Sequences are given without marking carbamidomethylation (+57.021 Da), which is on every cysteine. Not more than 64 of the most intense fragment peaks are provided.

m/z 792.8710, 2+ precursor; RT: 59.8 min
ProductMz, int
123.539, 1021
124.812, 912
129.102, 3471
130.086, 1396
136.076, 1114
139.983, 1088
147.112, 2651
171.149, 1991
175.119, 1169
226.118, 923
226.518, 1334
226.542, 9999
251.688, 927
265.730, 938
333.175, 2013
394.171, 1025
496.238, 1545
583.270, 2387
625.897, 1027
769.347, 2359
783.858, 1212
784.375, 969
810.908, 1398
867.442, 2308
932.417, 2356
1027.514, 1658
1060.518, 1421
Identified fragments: y1 (147.11), y3 (333.18), y4 (496.24), y5 (583.27), y6 (769.35), y7 (932.42), y8 (1060.52), y1-H2O (129.10), y1-NH3 (130.09), precursor-H2O 2+ (783.86), imm Y (136.08)
Rank 1: (pyro)-QIANDKYWSYGEK
How sure: near certain
Calculated monoisotopic mass: 1583.7256 Da
Backbone bonds with an ion: 7 of 12
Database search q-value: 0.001
Protein: ABC-type transport system, substrate-binding protein (SAMN02745226_01746, A0A1M7T9A5)
Protein positions: 214-226
Observed mass: 1583.727 Da
Order not fixed by the main ion series: Q1-D5, G11-E12

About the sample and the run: Organism of origin: Fervidobacterium gondwanense DSM 13020. Conditions of this sample: strain: DSM 13020; genome: CP126501. Digest: trypsin. Mass spectrometer used: Orbitrap Exploris 480.